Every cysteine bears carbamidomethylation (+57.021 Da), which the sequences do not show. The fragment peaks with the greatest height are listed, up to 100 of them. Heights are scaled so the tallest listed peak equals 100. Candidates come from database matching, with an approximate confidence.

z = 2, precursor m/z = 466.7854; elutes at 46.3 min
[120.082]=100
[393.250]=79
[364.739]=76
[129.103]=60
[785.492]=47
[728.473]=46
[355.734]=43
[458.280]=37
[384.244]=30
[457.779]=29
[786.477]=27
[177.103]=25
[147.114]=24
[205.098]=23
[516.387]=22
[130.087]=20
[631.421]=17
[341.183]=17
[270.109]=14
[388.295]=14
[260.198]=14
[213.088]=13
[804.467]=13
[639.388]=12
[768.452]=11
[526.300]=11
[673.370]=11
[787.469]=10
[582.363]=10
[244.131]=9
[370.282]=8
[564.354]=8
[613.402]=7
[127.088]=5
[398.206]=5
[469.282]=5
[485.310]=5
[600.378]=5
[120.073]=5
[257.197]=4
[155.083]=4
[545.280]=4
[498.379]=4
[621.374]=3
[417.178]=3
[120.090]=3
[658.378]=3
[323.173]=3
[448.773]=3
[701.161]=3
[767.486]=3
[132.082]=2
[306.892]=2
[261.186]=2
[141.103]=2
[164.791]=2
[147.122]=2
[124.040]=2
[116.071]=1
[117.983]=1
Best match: FGPDKKLK
Confidence in the match: 0.99
Backbone bonds with an ion: 7 of 7
Source protein: Peroxiredoxin-6 (PRDX6, P30041)
Order taken from the database: none
Peaks accounted for:
m/z 120.08: Imm-F
m/z 127.09: internal-GP-CO
m/z 129.10: y1-H2O
m/z 130.09: y1-NH3
m/z 147.11: y1
m/z 155.08: internal-GP
m/z 177.10: a2
m/z 205.10: b2
m/z 213.09: internal-PD
m/z 244.13: internal-DK
m/z 257.20: internal-KK
m/z 260.20: y2
m/z 270.11: internal-GPD
m/z 341.18: internal-PDK
m/z 355.73: y6-H2O++
m/z 364.74: y6++
m/z 370.28: y3-H2O
m/z 384.24: y7-H2O++
m/z 388.30: y3
m/z 393.25: y7++
m/z 398.21: internal-GPDK
m/z 417.18: b4
m/z 457.78: precursor-H2O++
m/z 469.28: internal-PDKK
m/z 485.31: internal-DKKL
m/z 498.38: y4-H2O
m/z 516.39: y4
m/z 545.28: b5
m/z 582.36: internal-PDKKL
m/z 613.40: y5-H2O
m/z 631.42: y5
m/z 673.37: b6
m/z 728.47: y6
m/z 767.49: y7-H2O
m/z 768.45: b7-H2O
m/z 785.49: y7

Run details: Organism: Homo sapiens. Fragmentation: HCD.